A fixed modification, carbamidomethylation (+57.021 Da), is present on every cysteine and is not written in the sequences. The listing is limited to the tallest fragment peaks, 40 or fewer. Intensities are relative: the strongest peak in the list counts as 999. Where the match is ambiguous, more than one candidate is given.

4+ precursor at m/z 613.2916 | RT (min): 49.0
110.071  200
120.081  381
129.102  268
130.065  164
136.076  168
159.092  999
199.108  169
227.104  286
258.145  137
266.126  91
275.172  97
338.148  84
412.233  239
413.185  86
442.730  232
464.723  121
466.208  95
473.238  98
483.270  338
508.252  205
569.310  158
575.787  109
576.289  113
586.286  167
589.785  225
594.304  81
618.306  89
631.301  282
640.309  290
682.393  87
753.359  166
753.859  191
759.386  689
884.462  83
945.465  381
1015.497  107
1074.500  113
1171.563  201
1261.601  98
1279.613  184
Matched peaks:
  110.071 immonium H
  120.081 immonium F
  129.102 y1-H2O
  136.076 immonium Y
  159.092 immonium W
  199.108 b2-NH3
  227.104 internal PE
  258.145 y2-NH3
  266.126 internal HQ
  275.172 y2
  338.148 internal EAH
  412.233 y3
  413.185 internal PEW
  442.730 b8++
  464.723 y7-NH3++
  466.208 internal EAHQ
  473.238 y7++
  483.270 y4
  508.252 b9++
  586.286 y9++
  589.785 b10++
  594.304 y5-H2O
  631.301 b11-H2O++
  640.309 b11++
  753.359 b13++
  753.859 b13++ isotope
  759.386 y6
  884.462 b8
  945.465 y7
  1015.497 b9
  1074.500 y8
  1171.563 y9
  1261.601 b11-H2O
  1279.613 b11
Likeliest peptide: KSTVTTHEMYTPEWFEAHQK
Match confidence: confident, 99%
Theoretical neutral mass: 2449.1372 Da
Precursor mass error: +0.0 ppm
Cleavages seen: 10 of 19
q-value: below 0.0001

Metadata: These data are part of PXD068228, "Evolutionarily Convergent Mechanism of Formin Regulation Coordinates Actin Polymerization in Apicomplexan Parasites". The sample comes from Toxoplasma gondii ME49. Sample details: strain: ME49; extract: in-gel tryptic digest. For digestion, trypsin was used. The experiment used Orbitrap Eclipse as its mass spectrometer.